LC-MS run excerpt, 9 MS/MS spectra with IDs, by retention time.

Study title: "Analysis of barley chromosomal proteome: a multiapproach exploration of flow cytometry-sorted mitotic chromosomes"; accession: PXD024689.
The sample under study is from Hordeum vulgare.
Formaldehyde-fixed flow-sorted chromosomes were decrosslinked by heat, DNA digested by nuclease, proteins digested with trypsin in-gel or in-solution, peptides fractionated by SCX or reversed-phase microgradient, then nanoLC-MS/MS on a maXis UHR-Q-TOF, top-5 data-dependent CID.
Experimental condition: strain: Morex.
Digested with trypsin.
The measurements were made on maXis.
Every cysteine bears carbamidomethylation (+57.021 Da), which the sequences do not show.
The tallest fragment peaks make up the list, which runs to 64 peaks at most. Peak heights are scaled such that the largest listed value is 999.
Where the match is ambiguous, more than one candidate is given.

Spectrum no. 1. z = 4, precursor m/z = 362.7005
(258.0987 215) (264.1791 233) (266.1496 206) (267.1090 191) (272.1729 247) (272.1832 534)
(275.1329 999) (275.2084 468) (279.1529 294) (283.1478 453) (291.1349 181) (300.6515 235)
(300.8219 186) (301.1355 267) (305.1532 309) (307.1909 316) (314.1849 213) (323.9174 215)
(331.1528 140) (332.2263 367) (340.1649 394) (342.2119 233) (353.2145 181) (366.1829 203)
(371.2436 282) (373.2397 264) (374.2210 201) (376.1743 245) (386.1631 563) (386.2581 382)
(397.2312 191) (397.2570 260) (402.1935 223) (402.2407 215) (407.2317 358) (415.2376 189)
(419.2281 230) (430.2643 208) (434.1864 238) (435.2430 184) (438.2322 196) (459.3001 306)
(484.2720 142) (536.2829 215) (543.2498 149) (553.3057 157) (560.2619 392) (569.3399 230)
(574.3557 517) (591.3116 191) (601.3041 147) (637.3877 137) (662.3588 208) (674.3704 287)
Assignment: HTSPHLLASGDGKK
Probability correct: 90%
Mods: none
Elemental formula: C62H102N20O20
Error: +10.3 ppm
Cleavages seen: 5 of 13
Peak identities: 275.2084 y2; 332.2263 y3; 553.3057 y11-17^2; 560.2619 b5; 591.3116 y6; 662.3588 y7

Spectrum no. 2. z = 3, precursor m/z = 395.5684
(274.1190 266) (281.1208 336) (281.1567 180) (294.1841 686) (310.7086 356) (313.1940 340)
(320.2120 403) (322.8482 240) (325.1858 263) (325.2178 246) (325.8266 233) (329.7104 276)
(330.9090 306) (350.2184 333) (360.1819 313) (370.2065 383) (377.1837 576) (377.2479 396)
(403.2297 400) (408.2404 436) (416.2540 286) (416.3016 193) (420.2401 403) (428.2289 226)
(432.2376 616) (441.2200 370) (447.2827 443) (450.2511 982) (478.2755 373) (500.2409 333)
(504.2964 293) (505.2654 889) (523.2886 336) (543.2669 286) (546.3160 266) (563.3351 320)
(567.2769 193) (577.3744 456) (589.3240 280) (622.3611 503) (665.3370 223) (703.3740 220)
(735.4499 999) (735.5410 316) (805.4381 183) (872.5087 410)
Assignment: SKPHLVQTFK
Probability correct: 99%
Mods: none
Elemental formula: C55H89N15O14
Error: +10.1 ppm
Cleavages seen: 5 of 9
Peak identities: 294.1841 y2; 313.1940 b3; 377.1837 internal-QTF; 432.2376 b4-18; 450.2511 b4; 523.2886 y4; 563.3351 b5; 622.3611 y5; 735.4499 y6; 872.5087 y7

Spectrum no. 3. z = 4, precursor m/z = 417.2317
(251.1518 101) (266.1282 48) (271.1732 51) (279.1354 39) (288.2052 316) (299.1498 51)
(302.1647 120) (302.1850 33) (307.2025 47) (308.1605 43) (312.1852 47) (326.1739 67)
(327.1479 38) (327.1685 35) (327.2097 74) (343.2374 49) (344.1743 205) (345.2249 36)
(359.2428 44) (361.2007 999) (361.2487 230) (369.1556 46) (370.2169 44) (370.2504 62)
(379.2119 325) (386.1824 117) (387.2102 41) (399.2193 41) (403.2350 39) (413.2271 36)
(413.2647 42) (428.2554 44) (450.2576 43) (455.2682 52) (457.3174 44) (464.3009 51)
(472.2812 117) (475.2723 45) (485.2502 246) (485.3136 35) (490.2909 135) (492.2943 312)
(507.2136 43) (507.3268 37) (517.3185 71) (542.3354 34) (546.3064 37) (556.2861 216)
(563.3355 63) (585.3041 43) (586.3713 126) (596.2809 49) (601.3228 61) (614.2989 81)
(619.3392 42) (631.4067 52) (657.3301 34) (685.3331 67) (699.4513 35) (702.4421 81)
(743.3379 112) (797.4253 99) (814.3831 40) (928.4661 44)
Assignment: HIQLAVRNDEELTK
Probability correct: 99%
Mods: none
Elemental formula: C71H120N22O24
Error: +7.9 ppm
Cleavages seen: 7 of 13
Peak identities: 251.1518 b2; 343.2374 y3-18; 361.2007 b3-18; 361.2487 y3; 379.2119 b3; 386.1824 internal-RND; 464.3009 a4; 472.2812 y4-18; 475.2723 b4-17; 485.2502 internal-VRND; 490.2909 y4; 492.2943 b4; 546.3064 b5-17; 563.3355 b5; 601.3228 y5-18; 619.3392 y5

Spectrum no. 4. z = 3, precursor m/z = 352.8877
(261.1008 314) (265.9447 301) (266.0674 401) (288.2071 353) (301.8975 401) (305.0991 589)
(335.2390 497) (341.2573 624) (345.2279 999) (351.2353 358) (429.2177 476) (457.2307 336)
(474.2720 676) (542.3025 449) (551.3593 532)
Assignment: LKVLEEGLR
Probability correct: 98%
Mods: none
Elemental formula: C47H85N13O14
Error: +7.0 ppm
Cleavages seen: 4 of 8
Peak identities: 288.2071 y2; 341.2573 b3; 345.2279 y3; 474.2720 y4

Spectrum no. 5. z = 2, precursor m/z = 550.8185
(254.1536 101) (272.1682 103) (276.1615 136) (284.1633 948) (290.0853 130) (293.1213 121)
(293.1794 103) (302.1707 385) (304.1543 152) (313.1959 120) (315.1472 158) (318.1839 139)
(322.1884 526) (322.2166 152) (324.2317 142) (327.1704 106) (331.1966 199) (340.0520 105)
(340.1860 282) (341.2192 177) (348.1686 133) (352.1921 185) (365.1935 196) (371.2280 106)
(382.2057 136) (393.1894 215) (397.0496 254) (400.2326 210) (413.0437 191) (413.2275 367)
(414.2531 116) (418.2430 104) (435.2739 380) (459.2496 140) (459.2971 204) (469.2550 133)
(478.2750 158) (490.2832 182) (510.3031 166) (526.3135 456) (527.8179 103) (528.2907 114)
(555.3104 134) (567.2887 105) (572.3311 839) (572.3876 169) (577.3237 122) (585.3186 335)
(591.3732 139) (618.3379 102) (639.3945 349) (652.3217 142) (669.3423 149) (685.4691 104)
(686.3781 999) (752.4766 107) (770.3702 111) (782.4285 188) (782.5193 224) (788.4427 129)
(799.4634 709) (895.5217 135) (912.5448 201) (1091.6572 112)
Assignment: STLLNHLFR
Probability correct: 99%
Mods: none
Elemental formula: C50H81N15O13
Error: +7.8 ppm
Cleavages seen: 6 of 8
Peak identities: 284.1633 b3-18; 302.1707 b3; 322.1884 y2; 341.2192 internal-LLN; 365.1935 internal-LNH; 400.2326 y6^2; 418.2430 y3-17; 435.2739 y3; 478.2750 internal-LLNH; 555.3104 y4-17; 572.3311 y4; 669.3423 y5-17; 686.3781 y5; 782.4285 y6-17; 799.4634 y6; 895.5217 y7-17; 912.5448 y7
Likely interfering peptide: SLVEKPELLLLHTR (3+, m/z 550.00): 413.2275 y3; 526.3135 y4; 639.3945 y5; 752.4766 y6; 1091.6572 y9

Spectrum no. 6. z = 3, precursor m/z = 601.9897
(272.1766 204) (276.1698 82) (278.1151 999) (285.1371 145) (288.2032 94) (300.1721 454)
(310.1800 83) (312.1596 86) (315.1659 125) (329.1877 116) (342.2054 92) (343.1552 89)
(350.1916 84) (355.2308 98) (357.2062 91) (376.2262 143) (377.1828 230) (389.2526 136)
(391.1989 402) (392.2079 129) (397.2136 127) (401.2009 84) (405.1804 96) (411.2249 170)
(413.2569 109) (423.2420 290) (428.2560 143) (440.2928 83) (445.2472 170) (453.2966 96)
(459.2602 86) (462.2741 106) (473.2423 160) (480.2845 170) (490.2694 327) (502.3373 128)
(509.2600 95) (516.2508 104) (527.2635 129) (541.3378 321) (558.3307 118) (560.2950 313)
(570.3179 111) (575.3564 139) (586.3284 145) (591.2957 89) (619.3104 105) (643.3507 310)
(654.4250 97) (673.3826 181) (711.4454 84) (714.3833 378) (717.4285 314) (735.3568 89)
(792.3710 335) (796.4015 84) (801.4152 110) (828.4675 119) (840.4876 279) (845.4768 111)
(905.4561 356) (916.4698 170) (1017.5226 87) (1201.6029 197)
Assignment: LVYNLPSTGGELHFTR
Probability correct: 99%
Mods: none
Elemental formula: C82H126N22O24
Error: +8.7 ppm
Cleavages seen: 10 of 15
Peak identities: 276.1698 y2; 376.2262 b3; 377.1828 internal-VYN; 391.1989 internal-YNL; 423.2420 y3; 462.2741 a4; 473.2423 b4-17; 490.2694 b4; 509.2600 y9^2; 527.2635 internal-ELHF; 560.2950 y4; 586.3284 b5-17; 673.3826 y5; 796.4015 y14^2; 916.4698 y8; 1017.5226 y9; 1201.6029 y11

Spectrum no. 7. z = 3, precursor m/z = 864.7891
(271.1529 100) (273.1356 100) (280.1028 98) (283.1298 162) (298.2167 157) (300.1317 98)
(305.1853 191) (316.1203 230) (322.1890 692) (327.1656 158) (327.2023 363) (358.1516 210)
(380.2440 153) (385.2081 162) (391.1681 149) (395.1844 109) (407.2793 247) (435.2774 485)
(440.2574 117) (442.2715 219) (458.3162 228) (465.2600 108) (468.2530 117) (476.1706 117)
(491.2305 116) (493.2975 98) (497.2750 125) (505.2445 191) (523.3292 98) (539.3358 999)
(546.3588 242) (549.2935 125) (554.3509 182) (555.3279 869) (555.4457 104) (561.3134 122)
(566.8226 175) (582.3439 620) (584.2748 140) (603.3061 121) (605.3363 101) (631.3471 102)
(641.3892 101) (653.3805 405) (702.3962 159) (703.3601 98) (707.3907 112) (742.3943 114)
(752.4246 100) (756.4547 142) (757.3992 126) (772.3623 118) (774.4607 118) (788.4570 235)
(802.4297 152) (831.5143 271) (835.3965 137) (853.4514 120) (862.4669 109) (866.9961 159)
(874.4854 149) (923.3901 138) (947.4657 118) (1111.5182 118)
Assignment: LLAHFASYGEIEEGPLGFDKLTGK
Probability correct: 90%
Mods: none
Elemental formula: C120H182N28O36
Error: +7.1 ppm
Cleavages seen: 9 of 23
Peak identities: 298.2167 b3; 305.1853 y3; 322.1890 y6-18^2; 407.2793 a4; 435.2774 b4; 546.3588 y5; 554.3509 a5; 566.8226 y11^2; 582.3439 b5; 631.3471 y12^2; 653.3805 b6; 752.4246 y14^2

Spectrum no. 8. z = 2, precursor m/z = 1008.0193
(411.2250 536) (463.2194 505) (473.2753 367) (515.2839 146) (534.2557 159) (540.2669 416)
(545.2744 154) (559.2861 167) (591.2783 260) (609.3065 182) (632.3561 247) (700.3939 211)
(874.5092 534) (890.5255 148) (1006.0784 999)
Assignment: IAYDQKLCQLLEEYTK
Probability correct: 90%
Mods: only the fixed ones
Elemental formula: C90H143N21O29S
Error: +7.9 ppm
Cleavages seen: 4 of 15
Peak identities: 411.2250 y3; 463.2194 b4; 540.2669 y4; 591.2783 b5

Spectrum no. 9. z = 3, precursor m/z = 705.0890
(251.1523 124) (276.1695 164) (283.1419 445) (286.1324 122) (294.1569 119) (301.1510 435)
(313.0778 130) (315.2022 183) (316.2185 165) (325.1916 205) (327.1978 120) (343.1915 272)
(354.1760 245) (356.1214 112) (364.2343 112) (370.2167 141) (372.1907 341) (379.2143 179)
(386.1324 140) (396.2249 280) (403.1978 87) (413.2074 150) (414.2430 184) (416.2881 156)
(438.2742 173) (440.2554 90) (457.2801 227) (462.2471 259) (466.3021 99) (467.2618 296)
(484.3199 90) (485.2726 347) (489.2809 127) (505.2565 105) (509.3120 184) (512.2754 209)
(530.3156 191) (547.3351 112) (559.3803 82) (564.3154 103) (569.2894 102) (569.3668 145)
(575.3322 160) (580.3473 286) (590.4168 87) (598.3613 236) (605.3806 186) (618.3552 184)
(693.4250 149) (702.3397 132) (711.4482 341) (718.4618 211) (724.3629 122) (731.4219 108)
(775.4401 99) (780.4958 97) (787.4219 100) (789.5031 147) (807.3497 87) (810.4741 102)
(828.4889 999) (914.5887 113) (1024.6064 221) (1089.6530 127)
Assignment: AASAALLLIHQPVPLSDVLGK
Probability correct: 99%
Mods: none
Elemental formula: C97H165N25O27
Error: +6.9 ppm
Cleavages seen: 10 of 20
Peak identities: 251.1523 internal-IH; 283.1419 b4-18; 301.1510 b4; 325.1916 internal-QPV; 354.1760 b5-18; 364.2343 internal-LIH; 372.1907 b5; 379.2143 internal-IHQ; 413.2074 internal-PLSD; 416.2881 y4; 457.2801 a6; 462.2471 internal-HQPV; 467.2618 b6-18; 485.2726 b6; 512.2754 internal-PLSDV; 580.3473 b7-18; 598.3613 b7; 618.3552 y6; 693.4250 b8-18; 711.4482 b8; 731.4219 y7; 810.4741 y8-18; 828.4889 y8; 1024.6064 y10; 1089.6530 b11